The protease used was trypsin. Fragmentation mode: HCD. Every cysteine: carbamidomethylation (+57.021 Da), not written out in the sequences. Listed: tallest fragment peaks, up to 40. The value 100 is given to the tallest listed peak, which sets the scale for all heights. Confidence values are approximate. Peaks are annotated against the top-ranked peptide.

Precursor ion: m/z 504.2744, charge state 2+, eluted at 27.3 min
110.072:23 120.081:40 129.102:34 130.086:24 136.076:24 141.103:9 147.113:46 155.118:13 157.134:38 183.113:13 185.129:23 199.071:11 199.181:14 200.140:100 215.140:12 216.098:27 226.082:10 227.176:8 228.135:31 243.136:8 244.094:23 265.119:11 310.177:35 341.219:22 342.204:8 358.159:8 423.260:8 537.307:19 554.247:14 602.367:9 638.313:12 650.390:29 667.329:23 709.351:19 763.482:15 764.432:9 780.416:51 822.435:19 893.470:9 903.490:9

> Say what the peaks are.
- y_1 +K, 147.113
- y_2 +Y, 310.177
- y_4 +DE, 554.247
- y_5 +L, 667.329
- y_6 +L, 780.416
- b_2 +NI, 228.135
- b_3 +L, 341.219
- y_1-H2O, 129.102
- y_1-NH3, 130.086
- a_2, 200.140
- internal IL-CO, 199.181
- internal IL, 227.176
- internal LLD, 342.204
- internal LDE, 358.159
- imm. Y, 136.076

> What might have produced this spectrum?
NILLDEYK [confident]

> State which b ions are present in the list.
b2 and b3.